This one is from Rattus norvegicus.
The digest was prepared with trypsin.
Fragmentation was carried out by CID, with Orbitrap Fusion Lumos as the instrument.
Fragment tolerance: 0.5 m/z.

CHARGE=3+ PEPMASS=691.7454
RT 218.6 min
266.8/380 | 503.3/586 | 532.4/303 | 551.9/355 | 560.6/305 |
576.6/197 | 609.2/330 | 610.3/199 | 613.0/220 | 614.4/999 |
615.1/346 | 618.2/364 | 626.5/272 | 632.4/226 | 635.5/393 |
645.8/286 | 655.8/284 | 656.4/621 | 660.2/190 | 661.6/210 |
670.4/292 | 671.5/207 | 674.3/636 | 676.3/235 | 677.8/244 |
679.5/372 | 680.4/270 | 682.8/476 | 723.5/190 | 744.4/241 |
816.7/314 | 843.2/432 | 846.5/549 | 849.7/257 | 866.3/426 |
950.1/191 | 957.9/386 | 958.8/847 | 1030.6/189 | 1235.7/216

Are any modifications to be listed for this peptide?
Yes. Modification entry: a TMT 6/10/11-plex tag on the N-terminus and a TMT 6/10/11-plex tag on K13.

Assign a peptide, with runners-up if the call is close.
  [TMT6plex]-IVFAADALLWPDK[TMT6plex]R (confidence 99%)

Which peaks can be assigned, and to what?
266.8  y2(2+)
532.4  y2
614.4  y8(2+)
632.4  a4
656.4  b10-18(2+)
660.2  b4
744.4  y4
816.7  y12(2+)
846.5  b6
866.3  y13(2+)
950.1  b13(2+)
1030.6  b8

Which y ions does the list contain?
y2, y4, y8, y12 and y13.

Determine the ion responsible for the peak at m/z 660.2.
The ion b4 gives the peak at m/z 660.2; it corresponds to the first 4 residues (IVFA), charge 1+.

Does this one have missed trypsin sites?
1: after K13.

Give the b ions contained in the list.
b4, b6, b8 and b13.